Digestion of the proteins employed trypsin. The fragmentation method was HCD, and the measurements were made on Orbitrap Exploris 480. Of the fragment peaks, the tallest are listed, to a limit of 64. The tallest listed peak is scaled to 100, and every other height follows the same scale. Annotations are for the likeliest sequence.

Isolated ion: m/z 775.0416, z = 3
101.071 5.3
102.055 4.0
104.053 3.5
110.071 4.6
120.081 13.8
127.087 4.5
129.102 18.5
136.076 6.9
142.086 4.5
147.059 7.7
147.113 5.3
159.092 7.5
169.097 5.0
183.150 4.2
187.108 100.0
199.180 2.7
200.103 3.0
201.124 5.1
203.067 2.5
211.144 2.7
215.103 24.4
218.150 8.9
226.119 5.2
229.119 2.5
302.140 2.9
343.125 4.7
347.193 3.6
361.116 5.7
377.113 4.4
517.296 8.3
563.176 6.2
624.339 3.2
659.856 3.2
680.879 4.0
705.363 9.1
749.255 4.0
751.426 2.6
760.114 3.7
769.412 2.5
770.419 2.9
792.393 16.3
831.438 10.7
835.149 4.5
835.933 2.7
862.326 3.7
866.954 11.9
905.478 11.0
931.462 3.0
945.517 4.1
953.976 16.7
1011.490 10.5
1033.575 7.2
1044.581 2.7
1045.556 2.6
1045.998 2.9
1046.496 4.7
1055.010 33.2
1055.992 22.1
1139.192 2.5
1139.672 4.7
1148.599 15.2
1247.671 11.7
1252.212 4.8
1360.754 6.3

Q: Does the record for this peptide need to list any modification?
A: Yes. Mods: propionamide on C5.

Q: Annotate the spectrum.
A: a2 (187.108), y19++ (1055.010), b2 (215.103), y1-H2O (129.102), y17++ (953.976), y8 (792.393), y11 (1148.599), y16++ (866.954), y12 (1247.671), y9 (905.478), y15++ (831.438), y18++ (1011.490), y7 (705.363), y2 (218.150), y5 (517.296), immonium W (159.092), y10 (1033.575), y13 (1360.754), int. DC(pam)A (361.116), y1 (147.113), y2-NH3 (201.124), y19-NH3++ (1046.496), int. SDC(pam) (377.113), y13++ (680.879), immonium E (102.055), y3 (347.193), immonium M (104.053), y12++ (624.339), y19-H2O++ (1045.998), int. SD (203.067)

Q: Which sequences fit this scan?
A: DVSDC(pam)ADWLVDKLSGMGLEAK
Conf.: 0.90
Alternatives: none in contention

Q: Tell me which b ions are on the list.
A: b2.

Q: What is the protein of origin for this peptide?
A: Peptidase M20 (Amuc_1759, B2UMM1), residues 44 to 64.

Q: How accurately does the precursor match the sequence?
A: The mass error is +6.8 ppm, as the calculated m/z is 775.0363.